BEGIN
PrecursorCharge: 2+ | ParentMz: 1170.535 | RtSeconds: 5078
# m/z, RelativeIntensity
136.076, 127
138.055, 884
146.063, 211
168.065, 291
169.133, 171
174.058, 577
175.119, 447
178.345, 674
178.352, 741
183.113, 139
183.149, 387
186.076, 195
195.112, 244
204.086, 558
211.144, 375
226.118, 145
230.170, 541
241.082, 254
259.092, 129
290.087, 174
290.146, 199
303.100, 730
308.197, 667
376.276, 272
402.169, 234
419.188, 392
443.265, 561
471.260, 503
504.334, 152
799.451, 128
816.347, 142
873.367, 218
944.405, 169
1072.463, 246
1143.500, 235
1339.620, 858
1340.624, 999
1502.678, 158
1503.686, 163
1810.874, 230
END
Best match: (ac)-MEVEPPLYPVAGAAGPQGDEDR (0.90)
Modifications: acetylation on the N-terminus; Chemical formula: C101H154N26O36S; Theoretical neutral mass: 2339.0740 Da; Explained intensity: 51%; Cleavages seen: 13 of 21; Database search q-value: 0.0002; Protein match: Protein unc-93 homolog B1 (Unc93b1, Q8VCW4); Taxon: Mus musculus; Precursor neutral mass: 2339.055 Da
Annotation:
175.119: y1 +R
290.146: y2 +D
419.188: y3 +E
816.347: y7
873.367: y8 +G
944.405: y9 +A
1072.463: y11 +GA
1143.500: y12 +A
1339.620: y14 +PV
1502.678: y15 +Y
174.058: b1 +(ac)-M
303.100: b2 +E
402.169: b3 +V
146.063: a1
226.118: internal-AGP
308.197: internal-PPL
471.260: internal-PPLY
136.076: immonium Y
1340.624: y14 isotope
1503.686: y15 isotope

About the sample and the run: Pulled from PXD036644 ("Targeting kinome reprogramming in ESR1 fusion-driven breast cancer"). Organisms in this study: Homo sapiens and Mus musculus. The sample: material: patient-derived xenograft tumor; clinical group: ER-positive breast cancer; fraction: 05. The peptides come from proteins digested with trypsin. Note that the data were acquired on LTQ Orbitrap with HCD fragmentation.